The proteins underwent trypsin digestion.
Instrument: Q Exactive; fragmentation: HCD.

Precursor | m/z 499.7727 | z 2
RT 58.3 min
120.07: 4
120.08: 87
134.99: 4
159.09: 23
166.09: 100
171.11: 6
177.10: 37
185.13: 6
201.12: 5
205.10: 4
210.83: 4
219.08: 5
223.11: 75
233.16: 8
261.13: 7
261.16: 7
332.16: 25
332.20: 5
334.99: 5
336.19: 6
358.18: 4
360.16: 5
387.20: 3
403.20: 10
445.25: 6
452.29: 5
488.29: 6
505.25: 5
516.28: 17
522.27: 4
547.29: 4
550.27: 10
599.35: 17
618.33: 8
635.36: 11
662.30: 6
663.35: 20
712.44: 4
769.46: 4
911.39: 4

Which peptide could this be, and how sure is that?
LAM[Oxidation]LAFLGF
Confidence in the match: 99%

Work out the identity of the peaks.
166.09 y1
223.11 y2
336.19 y3
185.13 b2
332.16 b3
445.25 b4
516.28 b5
663.35 b6
205.10 y2-H2O
452.29 b5-CH4SO
599.35 b6-CH4SO
769.46 b8-CH4SO
488.29 a5
635.36 a6
171.11 LG internal
219.08 AM[Oxidation] internal
233.16 FL-CO internal
261.13 M[Oxidation]L internal
261.16 FL internal
332.20 LAF internal
403.20 AM[Oxidation]LA internal
120.08 imm(F)

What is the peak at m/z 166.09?
The peak at m/z 166.09 belongs to y1, i.e. the last residue (F), charge 1+.

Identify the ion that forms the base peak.
What appears at m/z 166.09 is y1, namely the last residue (F), charge 1+.